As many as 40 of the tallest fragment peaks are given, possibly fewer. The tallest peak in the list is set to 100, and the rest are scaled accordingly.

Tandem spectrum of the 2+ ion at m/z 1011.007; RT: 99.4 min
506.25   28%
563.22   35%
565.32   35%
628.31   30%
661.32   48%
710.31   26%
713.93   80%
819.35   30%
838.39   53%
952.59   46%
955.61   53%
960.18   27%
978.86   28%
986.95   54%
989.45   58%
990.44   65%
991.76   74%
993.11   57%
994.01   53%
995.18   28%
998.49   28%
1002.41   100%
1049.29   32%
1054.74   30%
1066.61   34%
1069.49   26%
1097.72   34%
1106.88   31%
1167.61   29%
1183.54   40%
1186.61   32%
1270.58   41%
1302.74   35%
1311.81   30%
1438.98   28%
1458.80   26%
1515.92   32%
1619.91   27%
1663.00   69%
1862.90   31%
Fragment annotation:
| m/z | ion |
|---|---|
| 565.32 | y4+ |
| 955.61 | y8+ |
| 1069.49 | y9+ +N |
| 1183.54 | y10+ +N |
| 1311.81 | y11+ +Q |
| 1458.80 | y12+ +F |
| 1515.92 | y13+ +G |
| 1663.00 | y14+ +F |
| 506.25 | b2+ +[+229.1629]-EF |
| 563.22 | b3+ +G |
| 710.31 | b4+ +F |
| 838.39 | b5+ +Q |
| 952.59 | b6+ +N |
| 1066.61 | b7+ +N |
| 1270.58 | b9+ +GF |
| 1619.91 | b12+ +SVY |
| 1438.98 | b11-H2O+ |
| 1002.41 | parent-H2O++ |
Ranked matches:
  [+229.1629]-EFGFQNNGFSVYINR (almost certain, 99%)
Monoisotopic mass: 2020.0006 Da; Share of listed intensity explained: 44%; Bond coverage: 10 of 14; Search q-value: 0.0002; Protein match: Nuclear protein localization protein 4 homolog (NPLOC4, Q8TAT6); Position in protein: 36-50; Neutral mass: 2019.999 Da; Residues the ladder does not order: G8-F9, S10-V11, I13-R15

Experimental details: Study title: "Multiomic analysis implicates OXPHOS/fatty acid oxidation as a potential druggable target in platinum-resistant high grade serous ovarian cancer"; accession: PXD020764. The sample was taken from Homo sapiens. Conditions of this sample: material: cells; health: high grade serous ovarian cancer; extract: acetyl-lysine peptide enrichment (acetylome); multiplexed conditions: cell line pairs (platinum-sensitive and resistant), carboplatin 8 h, 24 h or vehicle, plus bridge channel. Protein digestion was performed with trypsin. Precursors were fragmented using CID; instrument: Orbitrap Fusion. Fragment tolerance: 0.5 m/z.